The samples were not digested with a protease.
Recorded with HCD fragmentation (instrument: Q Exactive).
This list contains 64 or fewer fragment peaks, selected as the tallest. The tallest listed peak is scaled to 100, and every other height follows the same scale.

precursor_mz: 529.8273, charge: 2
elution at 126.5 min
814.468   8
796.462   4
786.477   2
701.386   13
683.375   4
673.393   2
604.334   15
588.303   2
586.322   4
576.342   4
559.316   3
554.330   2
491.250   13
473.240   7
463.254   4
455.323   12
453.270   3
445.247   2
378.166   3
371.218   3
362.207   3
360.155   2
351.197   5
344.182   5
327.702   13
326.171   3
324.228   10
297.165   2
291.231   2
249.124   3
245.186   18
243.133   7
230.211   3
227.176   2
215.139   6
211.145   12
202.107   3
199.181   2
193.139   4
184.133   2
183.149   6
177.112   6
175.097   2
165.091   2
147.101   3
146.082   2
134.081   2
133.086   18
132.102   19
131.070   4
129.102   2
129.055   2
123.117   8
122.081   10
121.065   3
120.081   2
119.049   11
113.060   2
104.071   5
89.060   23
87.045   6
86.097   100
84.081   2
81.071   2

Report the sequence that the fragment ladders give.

A neutral mass of 1057.640 Da follows from the precursor at m/z 529.8273 with charge 2+.

The y ladder begins at 19.018 (water plus a proton) and is read from the C-terminus:
y1 132.102: +113.084 = L/I
y2 245.186: +113.084 = L/I
y4 455.323: +210.137 = perhaps L/I + P (order unknown)
From the final y ion to the whole peptide (MH+): 603.32 = a gap (residues unknown)

In the b series, reading runs from the N-terminus and begins at a proton (1.007):
b2 243.133: +242.126 = perhaps E + L/I, or K + N (order unknown)
b3 344.182: +101.049 = T
b4 491.250: +147.068 = F
b5 604.334: +113.084 = L/I
b6 701.386: +97.052 = P
b7 814.468: +113.082 = L/I
MH+ - H2O - last b ion: 226.17 = a gap consistent with L/I + L/I

Partial sequence: <242.126>TFLPLLL. Mass does not tell L from I, so L stands for either.

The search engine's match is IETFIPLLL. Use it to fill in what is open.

- IE: calculated 242.127, observed 242.126
Whole peptide: calculated 1057.642 Da, measured 1057.640.

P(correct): 99%
Fragment assignments: 86.097 imm L/I | 120.081 imm F | 132.102 y1 | 183.149 internal-IP-28 | 211.145 internal-IP | 215.139 a2 | 227.176 y2-18 | 243.133 b2 | 245.186 y2 | 249.124 internal-TF | 324.228 internal-IPL | 326.171 b3-18 | 344.182 b3 | 360.155 internal-ETF-18 | 362.207 internal-TFI | 378.166 internal-ETF | 455.323 y4 | 463.254 a4 | 473.240 b4-18 | 491.250 b4 | 576.342 a5 | 586.322 b5-18 | 604.334 b5 | 673.393 a6 | 683.375 b6-18 | 701.386 b6 | 786.477 a7 | 796.462 b7-18 | 814.468 b7